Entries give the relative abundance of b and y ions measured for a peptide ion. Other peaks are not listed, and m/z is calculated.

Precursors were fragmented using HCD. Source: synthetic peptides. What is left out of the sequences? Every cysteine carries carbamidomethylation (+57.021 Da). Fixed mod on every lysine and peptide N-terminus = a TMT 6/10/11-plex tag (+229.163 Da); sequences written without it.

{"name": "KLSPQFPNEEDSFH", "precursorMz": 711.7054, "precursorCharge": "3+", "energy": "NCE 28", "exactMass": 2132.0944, "peakList": [[156.077, 1.00, "y1"], [294.218, 0.03, "b1(2+)"], [303.145, 0.11, "y2"], [350.760, 0.04, "b2(2+)"], [390.177, 0.10, "y3"], [394.276, 0.22, "b3(2+)"], [487.696, 0.05, "y8(2+)"], [505.204, 0.04, "y4"], [506.831, 0.29, "b5(2+)"], [561.230, 0.03, "y9(2+)"], [580.366, 0.47, "b6(2+)"], [587.428, 0.04, "b1"], [628.892, 0.03, "b7(2+)"], [634.247, 0.03, "y5"], [673.786, 0.03, "y11(2+)"], [685.913, 0.10, "b8(2+)"], [700.512, 0.04, "b2"], [750.435, 0.11, "b9(2+)"], [763.289, 0.01, "y6"], [787.544, 0.08, "b3"], [814.956, 0.10, "b10(2+)"], [872.470, 0.28, "b11(2+)"], [915.986, 0.27, "b12(2+)"], [974.385, 0.15, "y8"], [989.520, 0.25, "b13(2+)"], [1012.656, 0.05, "b5"], [1121.453, 0.04, "y9"], [1159.724, 0.09, "b6"], [1346.565, 0.03, "y11"]]}

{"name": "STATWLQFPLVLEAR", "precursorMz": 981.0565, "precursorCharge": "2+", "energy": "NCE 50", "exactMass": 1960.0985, "peakList": [[175.119, 0.69, "y1"], [246.156, 0.53, "y2"], [317.202, 0.74, "b1"], [418.250, 0.73, "b2"], [488.283, 0.08, "y4"], [489.287, 0.79, "b3"], [587.351, 0.03, "y5"], [590.335, 1.00, "b4"], [700.435, 0.01, "y6"], [776.414, 0.41, "b5"], [797.488, 0.06, "y7"], [889.498, 0.14, "b6"], [944.556, 0.02, "y8"], [1017.557, 0.07, "b7"]]}

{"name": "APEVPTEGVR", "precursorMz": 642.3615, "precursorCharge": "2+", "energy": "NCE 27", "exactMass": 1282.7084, "peakList": [[175.119, 0.17, "y1"], [301.207, 1.00, "b1"], [331.209, 0.31, "y3"], [460.251, 0.01, "y4"], [492.261, 0.03, "y9(2+)"], [527.303, 0.15, "b3"], [626.371, 0.17, "b4"], [658.352, 0.08, "y6"], [757.420, 0.08, "y7"], [824.472, 0.01, "b6"], [953.514, 0.07, "b7"], [983.516, 0.28, "y9"]]}

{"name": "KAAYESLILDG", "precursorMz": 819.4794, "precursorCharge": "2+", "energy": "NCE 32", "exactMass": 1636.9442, "peakList": [[191.066, 0.02, "y2"], [304.150, 0.04, "y3"], [511.308, 0.11, "b5(2+)"], [554.824, 0.42, "b6(2+)"], [587.428, 0.01, "b1"], [611.366, 1.00, "b7(2+)"], [667.908, 0.71, "b8(2+)"], [724.450, 0.13, "b9(2+)"], [729.502, 0.01, "b3"], [781.963, 0.21, "b10(2+)"], [1021.608, 0.01, "b5"], [1108.640, 0.02, "b6"], [1221.724, 0.04, "b7"], [1334.808, 0.02, "b8"]]}

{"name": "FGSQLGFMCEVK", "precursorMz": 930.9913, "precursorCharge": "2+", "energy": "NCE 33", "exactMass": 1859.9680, "peakList": [[376.276, 1.00, "y1"], [377.239, 0.25, "b1"], [475.344, 0.50, "y2"], [521.292, 0.12, "b3"], [649.351, 0.38, "b4"], [762.435, 0.38, "b5"], [764.417, 0.25, "y4"], [819.456, 0.25, "b6"], [895.458, 0.25, "y5"], [966.525, 0.25, "b7"], [1042.526, 0.12, "y6"], [1097.565, 0.12, "b8"], [1099.548, 0.38, "y7"], [1212.632, 0.25, "y8"], [1386.638, 0.12, "b10"], [1485.707, 0.25, "b11"]]}